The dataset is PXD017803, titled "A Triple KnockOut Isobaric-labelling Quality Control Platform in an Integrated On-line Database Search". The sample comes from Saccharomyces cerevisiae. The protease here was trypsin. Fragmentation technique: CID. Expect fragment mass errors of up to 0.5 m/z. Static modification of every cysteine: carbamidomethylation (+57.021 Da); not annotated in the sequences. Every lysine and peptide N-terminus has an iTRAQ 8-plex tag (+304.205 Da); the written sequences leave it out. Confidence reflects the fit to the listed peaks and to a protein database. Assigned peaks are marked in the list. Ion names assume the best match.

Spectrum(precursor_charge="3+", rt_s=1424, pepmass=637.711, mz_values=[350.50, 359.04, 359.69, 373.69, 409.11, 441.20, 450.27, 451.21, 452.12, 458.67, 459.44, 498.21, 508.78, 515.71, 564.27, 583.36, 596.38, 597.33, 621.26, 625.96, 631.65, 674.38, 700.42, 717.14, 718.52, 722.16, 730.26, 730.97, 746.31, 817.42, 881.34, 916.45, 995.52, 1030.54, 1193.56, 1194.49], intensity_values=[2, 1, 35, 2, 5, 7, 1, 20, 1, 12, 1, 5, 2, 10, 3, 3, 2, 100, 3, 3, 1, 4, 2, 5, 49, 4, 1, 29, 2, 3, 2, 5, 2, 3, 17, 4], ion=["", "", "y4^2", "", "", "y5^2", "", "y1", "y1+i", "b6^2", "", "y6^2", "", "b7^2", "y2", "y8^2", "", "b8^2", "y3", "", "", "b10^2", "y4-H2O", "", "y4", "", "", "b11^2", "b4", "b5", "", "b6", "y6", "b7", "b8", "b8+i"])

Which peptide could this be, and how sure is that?
ENVVAVNYPGLK [99%]

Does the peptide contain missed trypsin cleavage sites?
No site was missed.

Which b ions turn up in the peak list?
b4, b5, b6, b7, b8, b10 and b11.

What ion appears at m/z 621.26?
That's y3 at m/z 621.26, in other words the last 3 residues (GLK), charge 1+.